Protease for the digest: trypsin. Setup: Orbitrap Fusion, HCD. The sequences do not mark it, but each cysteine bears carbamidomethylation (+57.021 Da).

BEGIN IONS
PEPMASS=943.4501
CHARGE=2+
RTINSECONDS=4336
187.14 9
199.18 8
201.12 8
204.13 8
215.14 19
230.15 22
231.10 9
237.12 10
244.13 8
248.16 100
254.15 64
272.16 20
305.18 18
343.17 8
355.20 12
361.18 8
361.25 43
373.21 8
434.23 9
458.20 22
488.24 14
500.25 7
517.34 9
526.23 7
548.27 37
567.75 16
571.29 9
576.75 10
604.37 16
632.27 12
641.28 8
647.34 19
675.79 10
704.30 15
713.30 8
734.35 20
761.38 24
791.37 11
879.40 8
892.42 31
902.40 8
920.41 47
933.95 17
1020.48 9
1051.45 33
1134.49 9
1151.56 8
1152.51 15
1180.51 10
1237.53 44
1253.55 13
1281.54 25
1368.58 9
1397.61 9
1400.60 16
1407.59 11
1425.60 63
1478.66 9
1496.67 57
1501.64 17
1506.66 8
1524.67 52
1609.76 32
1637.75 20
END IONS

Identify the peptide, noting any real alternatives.
ASIITYGCQMNVNESAK - 0.90

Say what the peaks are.
b3-H2O 254.15, y11 1237.53, y5 548.27, y8 892.42, y7 761.38, b3 272.16, y6 647.34, y3 305.18, y13 1501.64, y12 1400.60, y10 1180.51, y9 1020.48, y4 434.23, y2-NH3 201.12
Apparently also in the isolation window: EGRDLYGEMTESGVITK, charge 2, m/z 942.96; its peaks: y2 248.16, b3 343.17, y3 361.25, b4 458.20, y5 517.34, b5 571.29, y6 604.37, b6 734.35, b7 791.37, b8 920.41, b9 1051.45, y11 1151.56, b10 1152.51, b11 1281.54, b12 1368.58, b13 1425.60, b14 1524.67, b15 1637.75